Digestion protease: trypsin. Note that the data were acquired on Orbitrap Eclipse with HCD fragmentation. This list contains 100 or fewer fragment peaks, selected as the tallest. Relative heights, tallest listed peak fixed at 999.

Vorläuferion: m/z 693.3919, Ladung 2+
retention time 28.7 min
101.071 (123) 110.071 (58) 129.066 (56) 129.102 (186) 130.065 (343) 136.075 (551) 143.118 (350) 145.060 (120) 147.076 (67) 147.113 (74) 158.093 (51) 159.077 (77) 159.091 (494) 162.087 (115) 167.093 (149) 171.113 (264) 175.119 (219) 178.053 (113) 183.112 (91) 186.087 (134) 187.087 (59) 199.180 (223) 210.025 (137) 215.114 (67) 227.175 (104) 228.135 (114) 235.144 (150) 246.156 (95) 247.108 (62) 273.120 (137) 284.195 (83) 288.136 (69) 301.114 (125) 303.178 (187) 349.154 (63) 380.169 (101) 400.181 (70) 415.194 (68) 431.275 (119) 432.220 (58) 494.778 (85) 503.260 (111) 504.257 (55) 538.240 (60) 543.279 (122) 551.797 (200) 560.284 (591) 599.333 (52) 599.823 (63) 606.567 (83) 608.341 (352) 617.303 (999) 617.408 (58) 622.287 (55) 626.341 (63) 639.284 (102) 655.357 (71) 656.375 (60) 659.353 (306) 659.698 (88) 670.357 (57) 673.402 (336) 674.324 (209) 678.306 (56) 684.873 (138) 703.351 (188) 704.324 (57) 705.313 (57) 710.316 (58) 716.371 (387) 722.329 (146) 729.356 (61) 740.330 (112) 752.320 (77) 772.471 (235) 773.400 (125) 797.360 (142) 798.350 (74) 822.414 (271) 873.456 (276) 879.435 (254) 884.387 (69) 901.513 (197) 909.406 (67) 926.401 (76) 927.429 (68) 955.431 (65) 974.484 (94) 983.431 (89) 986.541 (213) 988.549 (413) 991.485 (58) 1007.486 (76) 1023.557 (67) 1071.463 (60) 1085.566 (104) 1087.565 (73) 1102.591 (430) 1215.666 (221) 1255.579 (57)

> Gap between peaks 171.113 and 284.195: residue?
The two peaks differ by 113.082; this matches leucine or isoleucine (L/I), residue mass 113.084.

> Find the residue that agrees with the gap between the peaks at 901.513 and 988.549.
A residue mass of 87.032, that of serine (S), matches the observed gap of 87.036.

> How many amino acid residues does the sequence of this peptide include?
It contains 12 residues.

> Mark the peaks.
imm(Q)	101.071
y1-H2O	129.102
a2	143.118
y1	147.113
b2	171.113
b3	284.195
y3	431.275
y8++	494.778
y9++	551.797
y10-H2O++	599.333
y10-NH3++	599.823
y10++	608.341
y5-NH3	656.375
y5	673.402
p-NH3++	684.873
y6	772.471
y7	901.513
y8	988.549
y9-NH3	1085.566
y9	1102.591
y10	1215.666

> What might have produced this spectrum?
AVLNSEVLEQRK
Match confidence: near certain, 99%

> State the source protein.
Shootin-1 (Shtn1, Q8K2Q9), residues 187 to 198.

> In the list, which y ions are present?
y1, y3, y5, y6, y7, y8, y9 and y10.

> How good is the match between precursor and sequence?
The m/z should be 693.3910 in theory, so the error is +1.3 ppm.